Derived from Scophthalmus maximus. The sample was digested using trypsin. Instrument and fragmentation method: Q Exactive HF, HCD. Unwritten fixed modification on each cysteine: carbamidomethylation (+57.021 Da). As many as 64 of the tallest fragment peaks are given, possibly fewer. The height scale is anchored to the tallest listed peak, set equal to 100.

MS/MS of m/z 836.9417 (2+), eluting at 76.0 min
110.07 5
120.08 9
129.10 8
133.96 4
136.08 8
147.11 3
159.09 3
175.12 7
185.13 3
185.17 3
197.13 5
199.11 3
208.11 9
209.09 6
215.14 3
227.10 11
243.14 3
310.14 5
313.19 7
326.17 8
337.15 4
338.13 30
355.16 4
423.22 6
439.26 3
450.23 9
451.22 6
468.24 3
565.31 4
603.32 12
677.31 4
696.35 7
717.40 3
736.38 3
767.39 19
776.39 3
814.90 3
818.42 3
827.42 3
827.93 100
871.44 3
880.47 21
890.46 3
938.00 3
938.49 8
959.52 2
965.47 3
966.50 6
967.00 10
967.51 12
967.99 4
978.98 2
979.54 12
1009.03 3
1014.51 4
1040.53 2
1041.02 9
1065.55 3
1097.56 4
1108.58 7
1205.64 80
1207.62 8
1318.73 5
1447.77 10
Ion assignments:
| m/z | ion |
|---|---|
| 175.12 | y1 |
| 565.31 | y4 |
| 696.35 | y5 |
| 767.39 | y6 |
| 880.47 | y7 |
| 979.54 | y8 |
| 1205.64 | y10 |
| 603.32 | y10++ |
| 1318.73 | y11 |
| 1447.77 | y12 |
| 355.16 | b3 |
| 468.24 | b4 |
| 1108.58 | b10 |
| 208.11 | b2-H2O |
| 209.09 | b2-NH3 |
| 337.15 | b3-H2O |
| 338.13 | b3-NH3 |
| 450.23 | b4-H2O |
| 451.22 | b4-NH3 |
| 677.31 | b6-NH3 |
| 776.39 | b7-NH3 |
| 959.52 | b9-H2O |
| 827.93 | precursor-H2O++ |
| 185.13 | internal IA |
| 199.11 | internal PE-CO |
| 215.14 | internal EL-CO |
| 227.10 | internal PE |
| 243.14 | internal EL |
| 326.17 | internal PEV |
| 439.26 | internal LPEV |
| 136.08 | imm. Y |
Top candidate: QPELPEVIAMLNYR (99%)
PTMs: none
Chemical formula: C75H121N19O22S
Monoisotopic mass: 1671.8654 Da
Mass error: +2.0 ppm
Share of listed intensity explained: 72%
Backbone bonds with an ion: 9 of 13
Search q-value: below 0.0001